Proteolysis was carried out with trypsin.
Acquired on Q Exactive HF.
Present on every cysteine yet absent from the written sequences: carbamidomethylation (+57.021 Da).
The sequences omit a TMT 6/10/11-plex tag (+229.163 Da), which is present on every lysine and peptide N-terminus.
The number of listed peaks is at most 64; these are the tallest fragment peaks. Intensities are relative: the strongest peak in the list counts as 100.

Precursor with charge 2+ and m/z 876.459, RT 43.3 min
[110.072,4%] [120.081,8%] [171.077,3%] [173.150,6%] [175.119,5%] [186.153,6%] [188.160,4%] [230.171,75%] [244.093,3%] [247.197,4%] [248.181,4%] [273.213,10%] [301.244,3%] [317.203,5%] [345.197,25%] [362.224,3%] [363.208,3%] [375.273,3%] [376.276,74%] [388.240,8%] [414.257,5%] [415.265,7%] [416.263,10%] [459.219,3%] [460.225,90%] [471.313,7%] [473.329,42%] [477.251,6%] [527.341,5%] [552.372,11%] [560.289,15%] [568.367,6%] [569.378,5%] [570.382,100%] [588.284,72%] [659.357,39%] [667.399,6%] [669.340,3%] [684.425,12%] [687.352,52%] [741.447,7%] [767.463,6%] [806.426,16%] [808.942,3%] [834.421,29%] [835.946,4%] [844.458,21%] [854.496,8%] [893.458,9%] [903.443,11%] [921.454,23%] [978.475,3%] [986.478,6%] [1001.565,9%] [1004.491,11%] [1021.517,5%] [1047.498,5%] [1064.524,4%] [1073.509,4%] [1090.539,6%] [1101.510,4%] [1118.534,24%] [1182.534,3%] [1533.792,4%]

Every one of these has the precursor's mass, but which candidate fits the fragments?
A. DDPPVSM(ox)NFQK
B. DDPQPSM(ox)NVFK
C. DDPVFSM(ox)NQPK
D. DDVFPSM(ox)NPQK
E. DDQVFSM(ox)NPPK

Candidate E, DDQVFSM(ox)NPPK. Matched b and y ions by option: 4 for A, 3 for B, 4 for C, 3 for D and 11 for E.

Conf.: very strong, 99%
Annotated peaks: 120.081 is immonium F; 230.171 is cleaved tag; 244.093 is internal DQ; 317.203 is a1; 345.197 is b1; 376.276 is y1; 460.225 is b2; 473.329 is y2; 552.372 is y3-H2O; 560.289 is a3; 570.382 is y3; 588.284 is b3; 659.357 is a4; 667.399 is y4-NH3; 669.340 is b4-H2O; 684.425 is y4; 687.352 is b4; 767.463 is y5-CH4SO; 806.426 is a5; 834.421 is b5; 844.458 is prec-CH4SO²⁺; 854.496 is y6-CH4SO; 893.458 is a6; 903.443 is b6-H2O; 921.454 is b6; 1001.565 is y7-CH4SO; 1004.491 is b7-CH4SO; 1118.534 is b8-CH4SO; 1182.534 is b8